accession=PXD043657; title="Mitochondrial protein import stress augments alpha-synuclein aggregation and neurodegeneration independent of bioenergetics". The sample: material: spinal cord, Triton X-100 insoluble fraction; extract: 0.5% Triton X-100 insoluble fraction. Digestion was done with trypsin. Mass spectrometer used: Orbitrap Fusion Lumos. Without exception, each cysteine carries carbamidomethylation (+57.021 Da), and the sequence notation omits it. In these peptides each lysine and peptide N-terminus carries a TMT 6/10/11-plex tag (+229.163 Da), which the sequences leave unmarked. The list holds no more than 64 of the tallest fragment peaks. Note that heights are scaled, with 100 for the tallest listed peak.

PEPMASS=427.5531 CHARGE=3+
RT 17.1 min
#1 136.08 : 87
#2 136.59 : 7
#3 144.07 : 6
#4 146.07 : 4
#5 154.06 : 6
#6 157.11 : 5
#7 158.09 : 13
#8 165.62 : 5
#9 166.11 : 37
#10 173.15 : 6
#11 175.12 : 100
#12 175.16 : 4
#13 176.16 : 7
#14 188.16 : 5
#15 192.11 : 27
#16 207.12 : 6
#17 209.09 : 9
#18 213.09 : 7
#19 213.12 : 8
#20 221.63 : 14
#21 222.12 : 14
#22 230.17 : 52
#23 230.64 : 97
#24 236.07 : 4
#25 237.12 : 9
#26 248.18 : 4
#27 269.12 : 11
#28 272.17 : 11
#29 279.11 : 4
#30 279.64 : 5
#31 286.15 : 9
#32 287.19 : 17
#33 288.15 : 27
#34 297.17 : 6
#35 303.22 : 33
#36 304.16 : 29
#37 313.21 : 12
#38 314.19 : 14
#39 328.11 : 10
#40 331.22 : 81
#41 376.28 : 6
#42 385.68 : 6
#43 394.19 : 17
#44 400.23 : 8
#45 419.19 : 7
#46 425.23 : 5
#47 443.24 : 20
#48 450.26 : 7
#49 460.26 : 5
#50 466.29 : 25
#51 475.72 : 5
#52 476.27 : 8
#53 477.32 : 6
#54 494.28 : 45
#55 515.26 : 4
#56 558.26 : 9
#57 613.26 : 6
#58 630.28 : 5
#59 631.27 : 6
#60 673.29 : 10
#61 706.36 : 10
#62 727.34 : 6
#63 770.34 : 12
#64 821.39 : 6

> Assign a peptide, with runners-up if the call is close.
TYPDDERR (confident, 99%)

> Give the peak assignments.
y1 +R at 175.12; y2^2+ +R at 166.11; y3 +E at 460.26; y3^2+ at 230.64; y4^2+ +D at 288.15; y6^2+ +PD at 394.19; y7^2+ +Y at 475.72; b1 +T at 331.22; b2 +Y at 494.28; b4 +PD at 706.36; b5 +D at 821.39; y1-H2O at 157.11; y1-NH3 at 158.09; y2-H2O at 313.21; y2-NH3 at 314.19; y3-NH3 at 443.24; y3-H2O^2+ at 221.63; y3-NH3^2+ at 222.12; y4-NH3 at 558.26; y4-NH3^2+ at 279.64; y5-NH3 at 673.29; y6-NH3 at 770.34; y6-NH3^2+ at 385.68; b2-H2O at 476.27; a1 at 303.22; a2 at 466.29; int. PD at 213.09; int. ER at 286.15; int. PDD at 328.11; int. PDDER at 613.26; imm. Y at 136.08; intact tag at 230.17